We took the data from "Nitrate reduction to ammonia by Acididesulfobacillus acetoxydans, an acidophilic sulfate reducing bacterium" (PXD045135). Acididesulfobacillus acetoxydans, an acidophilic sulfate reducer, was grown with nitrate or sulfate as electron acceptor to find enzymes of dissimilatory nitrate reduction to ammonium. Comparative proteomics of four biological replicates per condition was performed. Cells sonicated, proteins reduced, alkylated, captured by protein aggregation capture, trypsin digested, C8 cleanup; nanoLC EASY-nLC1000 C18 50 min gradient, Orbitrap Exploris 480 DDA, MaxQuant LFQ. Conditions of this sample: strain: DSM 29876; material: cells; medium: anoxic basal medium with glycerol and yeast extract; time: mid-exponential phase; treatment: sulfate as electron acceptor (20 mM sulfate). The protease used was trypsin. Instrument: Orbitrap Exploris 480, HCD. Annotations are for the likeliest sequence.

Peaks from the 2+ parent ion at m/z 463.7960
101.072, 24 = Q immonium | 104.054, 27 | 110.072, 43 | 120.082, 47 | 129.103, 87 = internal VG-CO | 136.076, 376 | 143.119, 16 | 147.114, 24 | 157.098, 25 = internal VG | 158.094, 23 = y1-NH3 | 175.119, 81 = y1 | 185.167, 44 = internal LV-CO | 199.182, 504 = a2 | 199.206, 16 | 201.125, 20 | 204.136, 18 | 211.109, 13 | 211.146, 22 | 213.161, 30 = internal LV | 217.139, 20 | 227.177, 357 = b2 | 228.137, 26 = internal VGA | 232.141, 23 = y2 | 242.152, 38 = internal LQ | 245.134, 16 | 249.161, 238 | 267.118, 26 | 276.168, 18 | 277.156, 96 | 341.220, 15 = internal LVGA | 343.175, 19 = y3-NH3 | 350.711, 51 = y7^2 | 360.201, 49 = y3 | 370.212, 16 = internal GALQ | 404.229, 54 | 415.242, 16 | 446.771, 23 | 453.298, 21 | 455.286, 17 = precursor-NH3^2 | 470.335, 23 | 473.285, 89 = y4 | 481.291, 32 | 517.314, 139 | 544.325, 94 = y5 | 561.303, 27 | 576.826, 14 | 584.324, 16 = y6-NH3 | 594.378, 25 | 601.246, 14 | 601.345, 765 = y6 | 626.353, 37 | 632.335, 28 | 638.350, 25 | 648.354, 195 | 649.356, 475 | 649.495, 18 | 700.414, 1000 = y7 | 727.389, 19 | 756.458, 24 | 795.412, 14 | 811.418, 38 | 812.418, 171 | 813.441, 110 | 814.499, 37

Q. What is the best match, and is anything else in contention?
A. LLVGALQGR (0.99)
Apparently also in the isolation window: LYMLQTR (2+, m/z 462.75): y2 (276.168), b2 (277.156), y3 (404.229), y4 (517.314), y5 (648.354), y6 (811.418)